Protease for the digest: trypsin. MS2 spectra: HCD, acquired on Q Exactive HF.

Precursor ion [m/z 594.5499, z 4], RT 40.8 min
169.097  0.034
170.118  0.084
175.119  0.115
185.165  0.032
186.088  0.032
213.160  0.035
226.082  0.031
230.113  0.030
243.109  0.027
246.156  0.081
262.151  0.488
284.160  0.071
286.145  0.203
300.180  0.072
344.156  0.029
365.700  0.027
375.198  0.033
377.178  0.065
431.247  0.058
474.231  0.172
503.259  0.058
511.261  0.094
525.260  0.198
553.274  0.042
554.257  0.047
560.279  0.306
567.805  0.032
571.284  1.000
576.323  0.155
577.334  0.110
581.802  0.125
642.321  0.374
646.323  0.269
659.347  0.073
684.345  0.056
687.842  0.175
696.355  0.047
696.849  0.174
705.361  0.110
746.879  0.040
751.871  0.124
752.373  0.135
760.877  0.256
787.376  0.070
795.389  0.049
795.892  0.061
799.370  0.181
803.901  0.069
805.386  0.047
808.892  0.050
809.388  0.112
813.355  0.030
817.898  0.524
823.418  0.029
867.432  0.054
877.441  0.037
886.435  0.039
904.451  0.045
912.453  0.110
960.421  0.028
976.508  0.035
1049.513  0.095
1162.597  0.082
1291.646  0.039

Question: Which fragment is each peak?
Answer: 175.119 = y1 +R; 262.151 = y2 +S; 377.178 = y3 +D; 474.231 = y4 +P; 571.284 = y5 +P; 286.145 = y5(2+); 642.321 = y6 +A; 684.345 = b6; 799.370 = b7 +D; 912.453 = b8 +L; 1049.513 = b9 +H; 525.260 = b9(2+); 1162.597 = b10 +I; 581.802 = b10(2+); 1291.646 = b11 +E; 646.323 = b11(2+); 696.849 = b12(2+) +T; 760.877 = b13(2+) +Q; 817.898 = b14(2+) +N; 867.432 = b15(2+) +V; 553.274 = y5-H2O; 554.257 = y5-NH3; 687.842 = b12-H2O(2+); 751.871 = b13-H2O(2+); 808.892 = b14-H2O(2+); 809.388 = b14-NH3(2+); 169.097 = AP internal; 186.088 = QG internal; 230.113 = TQ internal; 243.109 = QN internal; 344.156 = TQN internal; 752.373 = b13-H2O(2+) iso1

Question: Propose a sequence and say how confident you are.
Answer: INRQGDDLHIETQNVAPPDSR
Probability correct: 99%

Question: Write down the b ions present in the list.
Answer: b6, b7, b8, b9, b10, b11, b12, b13, b14 and b15.

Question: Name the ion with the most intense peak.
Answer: mz=571.284; ion=y5; description=the last 5 residues (PPDSR), charge 1+